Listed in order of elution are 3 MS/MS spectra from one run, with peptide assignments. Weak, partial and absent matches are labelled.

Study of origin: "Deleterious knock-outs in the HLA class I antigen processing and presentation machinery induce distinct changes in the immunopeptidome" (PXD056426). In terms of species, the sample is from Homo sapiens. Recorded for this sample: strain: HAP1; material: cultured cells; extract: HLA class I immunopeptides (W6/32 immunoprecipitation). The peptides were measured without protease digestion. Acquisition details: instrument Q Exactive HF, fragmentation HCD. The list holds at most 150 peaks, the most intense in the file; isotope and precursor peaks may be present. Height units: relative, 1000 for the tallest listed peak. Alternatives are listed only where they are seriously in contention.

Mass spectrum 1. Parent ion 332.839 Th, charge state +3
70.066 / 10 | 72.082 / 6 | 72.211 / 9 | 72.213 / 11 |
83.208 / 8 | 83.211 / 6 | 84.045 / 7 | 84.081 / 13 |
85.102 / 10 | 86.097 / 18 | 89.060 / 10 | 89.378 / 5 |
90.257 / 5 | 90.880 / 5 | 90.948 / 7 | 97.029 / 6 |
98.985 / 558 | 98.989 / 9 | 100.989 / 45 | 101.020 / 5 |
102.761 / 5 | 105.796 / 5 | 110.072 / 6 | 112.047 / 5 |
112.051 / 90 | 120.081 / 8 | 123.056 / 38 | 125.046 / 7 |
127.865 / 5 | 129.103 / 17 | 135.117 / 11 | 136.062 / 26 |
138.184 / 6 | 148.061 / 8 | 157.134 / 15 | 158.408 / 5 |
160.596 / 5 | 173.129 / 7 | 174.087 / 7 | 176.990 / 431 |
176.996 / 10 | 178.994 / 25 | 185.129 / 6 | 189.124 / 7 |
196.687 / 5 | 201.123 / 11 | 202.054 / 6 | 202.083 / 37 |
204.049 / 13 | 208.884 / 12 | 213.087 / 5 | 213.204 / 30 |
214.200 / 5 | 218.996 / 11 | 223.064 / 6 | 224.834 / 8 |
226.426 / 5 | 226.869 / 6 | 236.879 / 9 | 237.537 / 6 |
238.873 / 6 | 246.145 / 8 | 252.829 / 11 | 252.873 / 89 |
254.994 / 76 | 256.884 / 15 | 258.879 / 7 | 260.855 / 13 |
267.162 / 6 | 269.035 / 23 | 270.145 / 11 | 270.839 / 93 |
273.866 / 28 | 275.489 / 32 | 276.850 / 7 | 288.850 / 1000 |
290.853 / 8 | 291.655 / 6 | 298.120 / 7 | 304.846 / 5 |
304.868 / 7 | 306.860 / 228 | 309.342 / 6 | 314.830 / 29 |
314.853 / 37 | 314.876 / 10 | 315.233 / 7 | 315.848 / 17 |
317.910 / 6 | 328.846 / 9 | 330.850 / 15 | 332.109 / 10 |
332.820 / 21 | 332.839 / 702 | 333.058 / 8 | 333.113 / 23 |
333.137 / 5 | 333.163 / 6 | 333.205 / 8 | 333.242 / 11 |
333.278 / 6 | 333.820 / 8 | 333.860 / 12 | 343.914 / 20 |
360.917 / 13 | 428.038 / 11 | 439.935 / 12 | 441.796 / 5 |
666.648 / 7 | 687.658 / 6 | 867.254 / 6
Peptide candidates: unassigned

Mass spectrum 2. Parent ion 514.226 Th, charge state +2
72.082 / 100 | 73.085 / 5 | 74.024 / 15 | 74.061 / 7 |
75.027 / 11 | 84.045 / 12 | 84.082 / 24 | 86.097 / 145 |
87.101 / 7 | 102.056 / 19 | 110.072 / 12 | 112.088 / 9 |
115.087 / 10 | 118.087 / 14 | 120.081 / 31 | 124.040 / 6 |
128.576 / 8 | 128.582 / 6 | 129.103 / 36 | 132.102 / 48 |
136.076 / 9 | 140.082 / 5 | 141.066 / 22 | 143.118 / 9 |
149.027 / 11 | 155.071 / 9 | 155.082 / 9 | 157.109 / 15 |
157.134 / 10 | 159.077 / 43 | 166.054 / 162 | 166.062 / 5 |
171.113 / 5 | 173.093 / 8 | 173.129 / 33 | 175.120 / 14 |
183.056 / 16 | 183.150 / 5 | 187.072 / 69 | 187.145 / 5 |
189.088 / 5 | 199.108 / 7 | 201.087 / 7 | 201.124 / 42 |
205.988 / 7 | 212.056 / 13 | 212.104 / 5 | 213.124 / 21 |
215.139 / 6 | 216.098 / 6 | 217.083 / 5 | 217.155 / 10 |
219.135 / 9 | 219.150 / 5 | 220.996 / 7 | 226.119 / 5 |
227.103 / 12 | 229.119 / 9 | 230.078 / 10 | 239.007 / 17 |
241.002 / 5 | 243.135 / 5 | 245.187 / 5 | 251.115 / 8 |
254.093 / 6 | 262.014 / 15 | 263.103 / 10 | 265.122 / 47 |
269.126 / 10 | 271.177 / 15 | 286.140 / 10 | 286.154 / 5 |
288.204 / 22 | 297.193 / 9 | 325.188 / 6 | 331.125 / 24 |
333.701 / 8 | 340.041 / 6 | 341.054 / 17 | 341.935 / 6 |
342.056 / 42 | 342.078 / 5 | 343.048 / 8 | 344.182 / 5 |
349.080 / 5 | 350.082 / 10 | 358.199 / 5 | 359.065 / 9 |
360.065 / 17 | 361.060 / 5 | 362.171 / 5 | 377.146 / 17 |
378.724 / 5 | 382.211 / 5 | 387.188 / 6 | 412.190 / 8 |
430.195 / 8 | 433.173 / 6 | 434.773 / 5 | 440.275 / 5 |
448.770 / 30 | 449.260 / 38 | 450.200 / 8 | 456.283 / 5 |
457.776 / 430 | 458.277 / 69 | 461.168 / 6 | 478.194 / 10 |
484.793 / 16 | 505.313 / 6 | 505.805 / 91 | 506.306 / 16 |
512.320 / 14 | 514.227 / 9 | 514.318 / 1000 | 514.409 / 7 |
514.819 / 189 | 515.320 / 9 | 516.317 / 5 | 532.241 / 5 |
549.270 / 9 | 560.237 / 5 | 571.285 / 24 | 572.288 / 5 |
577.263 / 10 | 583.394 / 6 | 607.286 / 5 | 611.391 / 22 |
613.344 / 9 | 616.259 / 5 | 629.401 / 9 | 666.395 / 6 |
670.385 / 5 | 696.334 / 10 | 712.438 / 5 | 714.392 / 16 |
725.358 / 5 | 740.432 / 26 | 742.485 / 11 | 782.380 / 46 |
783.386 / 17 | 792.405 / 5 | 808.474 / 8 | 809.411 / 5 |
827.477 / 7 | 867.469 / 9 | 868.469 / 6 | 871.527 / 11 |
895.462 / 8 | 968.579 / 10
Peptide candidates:
1. GEVTNDFVM[+15.9949]	85%
2. something else	15%
Chemical formula: C43H66N10O17S
Stretches of unproven order: G1-E2, N5-D6
Annotation: 72.08 -> imm V, 73.09 -> imm V isotope, 74.06 -> imm T, 84.05 -> imm E-H2O, 102.06 -> imm E, 120.08 -> imm F, 159.08 -> a2+, 166.05 -> y1+, 187.07 -> b2+, 201.12 -> y2-CH4SO+, 265.12 -> y2+, 286.14 -> b3+, 331.13 -> internal-TND, 362.17 -> internal-DFV, 377.15 -> internal-NDF, 387.19 -> b4+, 412.19 -> y3+, 430.20 -> internal-VTND, 478.19 -> internal-TNDF, 514.23 -> p++, 577.26 -> y5-CH4SO+, 616.26 -> b6+

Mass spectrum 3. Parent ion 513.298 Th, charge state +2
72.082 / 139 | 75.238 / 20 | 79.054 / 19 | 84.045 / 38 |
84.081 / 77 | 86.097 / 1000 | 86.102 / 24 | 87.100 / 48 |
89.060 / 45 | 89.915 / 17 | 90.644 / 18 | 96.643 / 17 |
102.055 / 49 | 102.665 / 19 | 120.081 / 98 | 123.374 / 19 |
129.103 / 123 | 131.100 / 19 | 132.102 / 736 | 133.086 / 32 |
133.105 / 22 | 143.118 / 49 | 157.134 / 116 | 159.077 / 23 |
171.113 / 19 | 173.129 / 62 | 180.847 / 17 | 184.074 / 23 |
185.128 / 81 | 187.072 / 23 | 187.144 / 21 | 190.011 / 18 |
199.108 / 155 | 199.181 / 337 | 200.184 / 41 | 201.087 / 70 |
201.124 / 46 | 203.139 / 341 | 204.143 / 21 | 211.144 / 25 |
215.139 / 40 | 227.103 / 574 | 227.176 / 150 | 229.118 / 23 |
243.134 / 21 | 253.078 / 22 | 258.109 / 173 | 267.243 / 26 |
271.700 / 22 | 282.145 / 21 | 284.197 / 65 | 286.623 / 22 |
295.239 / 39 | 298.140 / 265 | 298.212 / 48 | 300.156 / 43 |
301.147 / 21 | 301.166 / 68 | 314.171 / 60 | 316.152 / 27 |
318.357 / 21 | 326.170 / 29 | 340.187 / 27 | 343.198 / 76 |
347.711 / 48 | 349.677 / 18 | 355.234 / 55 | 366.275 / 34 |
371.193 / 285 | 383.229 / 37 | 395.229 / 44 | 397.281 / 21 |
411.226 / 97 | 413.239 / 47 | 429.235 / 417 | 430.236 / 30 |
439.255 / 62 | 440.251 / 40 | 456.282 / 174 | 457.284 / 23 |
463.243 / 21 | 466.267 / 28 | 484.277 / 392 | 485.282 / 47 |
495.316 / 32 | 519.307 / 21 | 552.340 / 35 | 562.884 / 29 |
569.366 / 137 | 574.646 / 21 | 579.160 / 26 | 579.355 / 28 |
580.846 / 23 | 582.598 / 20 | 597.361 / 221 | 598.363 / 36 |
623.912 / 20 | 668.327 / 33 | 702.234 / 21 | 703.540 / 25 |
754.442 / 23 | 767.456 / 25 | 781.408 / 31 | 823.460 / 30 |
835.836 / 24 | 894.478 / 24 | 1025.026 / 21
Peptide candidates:
1. IIAEGIPEAL	50%
2. DLAALLPEAL	40%
More than one sequence is compatible with the scan.
Annotation, assuming the first: 84.05 -> imm E-H2O, 86.10 -> imm L/I, 87.10 -> imm L/I isotope, 102.06 -> imm E, 132.10 -> y1+, 133.11 -> y1+ isotope, 143.12 -> internal-GI-CO, 159.08 -> internal-EG-CO, 171.11 -> internal-GI, 185.13 -> y2-H2O+, 187.07 -> internal-EG, 199.11 -> internal-PE-CO, 199.18 -> a2+, 200.18 -> a2+ isotope, 201.09 -> internal-AE, 203.14 -> y2+, 204.14 -> y2+ isotope, 211.14 -> internal-IP, 227.10 -> internal-PE, 227.18 -> b2+, 258.11 -> internal-AEG, 282.15 -> internal-EGI-H2O, 298.14 -> internal-PEA, 298.21 -> b3+, 300.16 -> internal-EGI, 314.17 -> y3-H2O+, 340.19 -> internal-IPE, 371.19 -> internal-IAEG, 411.23 -> y4-H2O+, 429.24 -> y4+, 430.24 -> y4+ isotope, 456.28 -> a5+, 457.28 -> a5+ isotope, 466.27 -> b5-H2O+, 484.28 -> b5+, 485.28 -> b5+ isotope, 569.37 -> a6+, 579.36 -> b6-H2O+, 597.36 -> b6+, 598.36 -> b6+ isotope, 781.41 -> y8-H2O+, 823.46 -> b8+